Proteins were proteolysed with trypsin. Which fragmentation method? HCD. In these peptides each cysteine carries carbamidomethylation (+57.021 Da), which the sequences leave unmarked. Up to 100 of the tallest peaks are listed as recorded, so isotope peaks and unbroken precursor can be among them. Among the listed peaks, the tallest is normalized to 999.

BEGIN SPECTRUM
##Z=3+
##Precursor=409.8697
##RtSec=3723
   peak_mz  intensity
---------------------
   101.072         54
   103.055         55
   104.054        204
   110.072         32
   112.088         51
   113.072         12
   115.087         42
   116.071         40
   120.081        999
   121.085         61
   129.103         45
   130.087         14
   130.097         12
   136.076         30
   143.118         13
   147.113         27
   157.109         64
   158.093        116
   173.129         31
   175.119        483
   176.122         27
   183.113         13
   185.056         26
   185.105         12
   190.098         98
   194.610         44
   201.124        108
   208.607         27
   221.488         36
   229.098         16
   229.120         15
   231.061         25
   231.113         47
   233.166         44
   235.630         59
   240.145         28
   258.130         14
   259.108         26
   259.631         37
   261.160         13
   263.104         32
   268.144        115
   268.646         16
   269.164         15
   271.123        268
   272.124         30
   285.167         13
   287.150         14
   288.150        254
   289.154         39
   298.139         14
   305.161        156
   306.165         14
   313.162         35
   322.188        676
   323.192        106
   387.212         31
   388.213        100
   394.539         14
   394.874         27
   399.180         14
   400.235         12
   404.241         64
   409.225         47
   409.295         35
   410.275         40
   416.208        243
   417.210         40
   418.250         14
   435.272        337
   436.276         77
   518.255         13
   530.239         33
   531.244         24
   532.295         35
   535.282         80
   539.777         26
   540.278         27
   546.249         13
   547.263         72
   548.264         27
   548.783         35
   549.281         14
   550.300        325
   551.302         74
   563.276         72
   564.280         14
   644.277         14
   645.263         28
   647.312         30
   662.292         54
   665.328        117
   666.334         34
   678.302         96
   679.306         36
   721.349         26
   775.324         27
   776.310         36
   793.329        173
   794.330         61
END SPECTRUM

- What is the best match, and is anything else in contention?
  MRQFDDLFR, probability 99%

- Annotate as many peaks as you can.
  120.08	immonium F
322.19	y2
175.12	y1
435.27	y3
550.30	y4
271.12	b2-NH3
288.15	b2
416.21	b3
104.05	immonium M
793.33	b6
305.16	y2-NH3
665.33	y5
158.09	y1-NH3
201.12	int. DL-CO
323.19	y2 M+1
388.21	a3
678.30	b5
535.28	a4
436.28	y3 M+1
551.30	y4 M+1
563.28	b4
547.26	int. RQFD
157.11	y1-H2O
794.33	b6 M+1
121.09	immonium F M+1
101.07	immonium Q
112.09	immonium R-NH3
233.17	int. LF-CO
417.21	b3 M+1
289.15	b2 M+1
679.31	b5 M+1
776.31	b6-NH3
548.78	y8 2+
666.33	y5 M+1
263.10	int. FD
647.31	y5-H2O
272.12	b2-NH3 M+1
540.28	y8-H2O 2+ M+1
775.32	b6-H2O
176.12	y1 M+1
548.26	int. RQFD M+1
208.61	b3 2+
539.78	y8-H2O 2+
231.06	int. DD
229.12	int. DL
564.28	b4 M+1
549.28	y8 2+ M+1
418.25	y3-NH3
399.18	b3-NH3
306.17	y2-NH3 M+1
261.16	int. LF
546.25	b4-NH3
285.17	int. RQ

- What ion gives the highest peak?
  m/z 120.081 is immonium F: the immonium ion of phenylalanine.